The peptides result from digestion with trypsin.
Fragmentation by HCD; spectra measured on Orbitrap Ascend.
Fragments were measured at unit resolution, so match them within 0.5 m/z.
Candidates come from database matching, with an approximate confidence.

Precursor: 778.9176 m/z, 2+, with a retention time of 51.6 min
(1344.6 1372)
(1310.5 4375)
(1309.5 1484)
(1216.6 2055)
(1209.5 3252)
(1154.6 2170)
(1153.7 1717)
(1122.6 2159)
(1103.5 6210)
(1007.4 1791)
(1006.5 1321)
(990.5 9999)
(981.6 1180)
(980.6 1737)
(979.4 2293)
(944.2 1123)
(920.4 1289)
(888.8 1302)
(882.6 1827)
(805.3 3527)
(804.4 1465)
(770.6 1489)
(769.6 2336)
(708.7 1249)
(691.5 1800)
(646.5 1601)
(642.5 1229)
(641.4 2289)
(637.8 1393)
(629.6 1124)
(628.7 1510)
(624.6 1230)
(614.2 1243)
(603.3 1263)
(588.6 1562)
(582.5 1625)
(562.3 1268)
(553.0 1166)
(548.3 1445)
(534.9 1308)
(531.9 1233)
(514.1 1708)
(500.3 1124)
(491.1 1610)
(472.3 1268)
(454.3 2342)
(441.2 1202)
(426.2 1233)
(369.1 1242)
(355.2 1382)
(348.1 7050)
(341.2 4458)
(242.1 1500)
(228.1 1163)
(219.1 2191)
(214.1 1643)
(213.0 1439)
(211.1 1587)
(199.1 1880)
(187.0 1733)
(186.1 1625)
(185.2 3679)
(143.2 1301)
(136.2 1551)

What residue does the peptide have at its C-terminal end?
Arginine (R).

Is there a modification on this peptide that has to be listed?
Yes, list a heavy SILAC label on R13.

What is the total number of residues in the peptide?
It has 13 residues.

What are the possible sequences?
IVQLLGQNEVDYR(+10.01) (confidence 99%)

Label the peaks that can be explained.
136.2: immonium Y | 185.2: y1+ or a2+ | 213.0: b2+ | 341.2: b3+ | 348.1: y2+ | 426.2: a4+ | 454.3: b4+ | 562.3: y4+ | 805.3: y6+ | 990.5: y8+ | 1103.5: y9+ | 1209.5: b11+ | 1216.6: y10+ | 1344.6: y11+